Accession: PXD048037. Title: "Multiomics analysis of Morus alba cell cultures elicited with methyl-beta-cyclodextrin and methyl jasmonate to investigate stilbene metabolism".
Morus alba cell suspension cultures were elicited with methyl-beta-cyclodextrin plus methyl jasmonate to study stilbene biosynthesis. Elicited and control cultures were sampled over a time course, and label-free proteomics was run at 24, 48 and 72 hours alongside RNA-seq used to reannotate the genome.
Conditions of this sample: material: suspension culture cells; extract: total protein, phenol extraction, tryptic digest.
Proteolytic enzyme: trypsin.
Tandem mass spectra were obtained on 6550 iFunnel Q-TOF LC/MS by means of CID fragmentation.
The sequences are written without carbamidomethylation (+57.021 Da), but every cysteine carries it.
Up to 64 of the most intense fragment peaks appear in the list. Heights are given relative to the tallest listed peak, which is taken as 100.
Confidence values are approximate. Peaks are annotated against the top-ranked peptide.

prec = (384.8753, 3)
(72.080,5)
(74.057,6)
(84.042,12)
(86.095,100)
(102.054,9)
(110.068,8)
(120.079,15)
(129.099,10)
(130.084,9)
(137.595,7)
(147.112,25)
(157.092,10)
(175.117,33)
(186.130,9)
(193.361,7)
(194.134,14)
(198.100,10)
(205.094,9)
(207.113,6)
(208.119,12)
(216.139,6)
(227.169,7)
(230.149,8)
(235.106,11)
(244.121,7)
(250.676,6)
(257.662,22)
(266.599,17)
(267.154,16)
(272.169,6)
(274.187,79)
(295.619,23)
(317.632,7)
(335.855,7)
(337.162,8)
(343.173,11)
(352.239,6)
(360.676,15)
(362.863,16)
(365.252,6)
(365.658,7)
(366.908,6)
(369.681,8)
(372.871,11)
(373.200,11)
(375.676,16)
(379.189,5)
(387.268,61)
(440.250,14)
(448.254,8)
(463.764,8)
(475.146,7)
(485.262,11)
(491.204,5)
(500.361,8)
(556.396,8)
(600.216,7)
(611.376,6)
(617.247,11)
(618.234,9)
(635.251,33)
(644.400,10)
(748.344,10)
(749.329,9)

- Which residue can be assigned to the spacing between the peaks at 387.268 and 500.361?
  The peaks are 113.093 apart, matching leucine or isoleucine (L/I) with residue mass 113.084.

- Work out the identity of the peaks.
  175.117: y1 | 274.187: y2 | 137.595: y2++ | 387.268: y3 | 194.134: y3++ | 500.361: y4 | 250.676: y4++ | 644.400: y6 | 448.254: y8++ | 491.204: b4-H2O | 635.251: b6-H2O | 748.344: b7-H2O | 749.329: b7-NH3 | 102.054: a1 | 379.189: precursor-NH3+++ | 72.080: immonium V | 84.042: immonium E-H2O | 86.095: immonium L/I | 110.068: immonium H

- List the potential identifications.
  EQNHGSLLVR (0.99)

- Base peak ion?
  The peak at m/z 86.095 is immonium L/I: the immonium ion of leucine or isoleucine.

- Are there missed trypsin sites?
  None were missed.

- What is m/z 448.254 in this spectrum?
  m/z 448.254 is labelled y8++, which refers to the last 8 residues (NHGSLLVR), charge 2+.

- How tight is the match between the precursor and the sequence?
  The error is -0.6 ppm relative to the theoretical m/z of 384.8755.